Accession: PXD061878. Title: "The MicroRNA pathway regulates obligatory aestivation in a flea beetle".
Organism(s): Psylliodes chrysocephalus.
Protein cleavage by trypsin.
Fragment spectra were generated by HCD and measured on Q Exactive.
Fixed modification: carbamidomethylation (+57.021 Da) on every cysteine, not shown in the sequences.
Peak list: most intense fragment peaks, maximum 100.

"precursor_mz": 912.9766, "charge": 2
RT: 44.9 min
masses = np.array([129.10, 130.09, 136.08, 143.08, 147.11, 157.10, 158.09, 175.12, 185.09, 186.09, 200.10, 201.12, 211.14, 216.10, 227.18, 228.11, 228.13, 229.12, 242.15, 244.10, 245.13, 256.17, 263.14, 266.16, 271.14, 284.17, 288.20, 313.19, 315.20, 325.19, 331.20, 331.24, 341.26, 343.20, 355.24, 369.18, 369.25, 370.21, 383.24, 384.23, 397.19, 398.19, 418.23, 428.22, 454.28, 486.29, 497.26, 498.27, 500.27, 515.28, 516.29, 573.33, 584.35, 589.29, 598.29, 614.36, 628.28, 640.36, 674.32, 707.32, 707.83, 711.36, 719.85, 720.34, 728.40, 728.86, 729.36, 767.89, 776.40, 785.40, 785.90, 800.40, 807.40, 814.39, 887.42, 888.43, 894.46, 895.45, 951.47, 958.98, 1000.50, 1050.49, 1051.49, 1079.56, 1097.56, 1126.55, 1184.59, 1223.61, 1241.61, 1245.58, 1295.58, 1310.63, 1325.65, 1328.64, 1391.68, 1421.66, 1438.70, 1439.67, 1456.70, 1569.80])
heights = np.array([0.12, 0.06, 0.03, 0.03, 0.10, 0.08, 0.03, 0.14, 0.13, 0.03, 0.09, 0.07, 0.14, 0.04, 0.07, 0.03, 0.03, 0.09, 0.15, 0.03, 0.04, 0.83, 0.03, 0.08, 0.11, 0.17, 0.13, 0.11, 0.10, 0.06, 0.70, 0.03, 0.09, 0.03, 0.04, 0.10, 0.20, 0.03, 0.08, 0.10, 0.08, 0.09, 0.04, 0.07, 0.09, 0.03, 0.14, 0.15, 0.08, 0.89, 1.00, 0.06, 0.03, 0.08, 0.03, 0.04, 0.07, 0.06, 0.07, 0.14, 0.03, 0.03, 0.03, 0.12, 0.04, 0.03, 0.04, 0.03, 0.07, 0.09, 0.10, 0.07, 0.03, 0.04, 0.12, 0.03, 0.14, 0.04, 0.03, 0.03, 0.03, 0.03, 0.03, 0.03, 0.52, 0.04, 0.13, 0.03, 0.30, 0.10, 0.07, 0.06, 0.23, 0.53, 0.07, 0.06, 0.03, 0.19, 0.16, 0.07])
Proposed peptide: AAILQSGSPLSCWAVHK
Estimated confidence: firm
Explained intensity: 41%
Cleavages seen: 15 of 16
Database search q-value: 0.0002
Neutral mass: 1823.939 Da
Residues whose order the peaks leave open: none
Ion assignments:
| m/z | ion |
|---|---|
| 147.11 | y1 |
| 284.17 | y2 |
| 383.24 | y3 |
| 454.28 | y4 |
| 640.36 | y5 |
| 800.40 | y6 |
| 887.42 | y7 |
| 1000.50 | y8 |
| 1097.56 | y9 |
| 1184.59 | y10 |
| 1241.61 | y11 |
| 1328.64 | y12 |
| 1456.70 | y13 |
| 728.86 | y13^2+ |
| 1569.80 | y14 |
| 785.40 | y14^2+ |
| 143.08 | b2 |
| 256.17 | b3 |
| 369.25 | b4 |
| 584.35 | b6 |
| 728.40 | b8 |
| 129.10 | y1-18 |
| 130.09 | y1-17 |
| 266.16 | y2-18 |
| 1079.56 | y9-18 |
| 1223.61 | y11-18 |
| 1310.63 | y12-18 |
| 1438.70 | y13-18 |
| 1439.67 | y13-17 |
| 719.85 | y13-18^2+ |
| 720.34 | y13-17^2+ |
| 776.40 | y14-18^2+ |
| 711.36 | b8-17 |
| 341.26 | a4 |
| 355.24 | internal ILQ |
| 729.36 | y13^2+ isotope |
| 785.90 | y14^2+ isotope |